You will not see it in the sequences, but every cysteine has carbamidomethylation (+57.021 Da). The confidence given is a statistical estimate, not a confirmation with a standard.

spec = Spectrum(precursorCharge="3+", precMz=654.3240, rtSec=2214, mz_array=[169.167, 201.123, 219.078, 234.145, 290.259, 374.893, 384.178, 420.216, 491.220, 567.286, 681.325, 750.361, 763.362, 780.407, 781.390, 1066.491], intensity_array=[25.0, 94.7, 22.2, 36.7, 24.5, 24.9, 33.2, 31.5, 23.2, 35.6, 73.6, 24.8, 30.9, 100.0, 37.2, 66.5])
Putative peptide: AM[+15.9949]AKHPDVDTVVNFASSR, 0.90
Calculated monoisotopic mass: 1959.9473 Da
Precursor error: +1.5 ppm
Matched intensity: 65%
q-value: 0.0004
Stretches of unproven order: A1-M2, A3-D7, V8-D9, T10-V11, A15-R18
Labelled peaks: 201.123 [internal TV], 219.078 [b2], 384.178 [b7++], 420.216 [y4], 491.220 [b9++], 567.286 [y5], 681.325 [y6], 763.362 [y7-NH3], 780.407 [y7]

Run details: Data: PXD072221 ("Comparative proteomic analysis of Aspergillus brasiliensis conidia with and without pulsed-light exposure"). Taxonomy: Aspergillus brasiliensis CBS 101740. Experimental condition: strain: CBS 101740; material: conidia; treatment: pulsed light; dose: 1.24 J/cm2. The proteins had been digested by trypsin. The mass spectrometer was Q Exactive HF.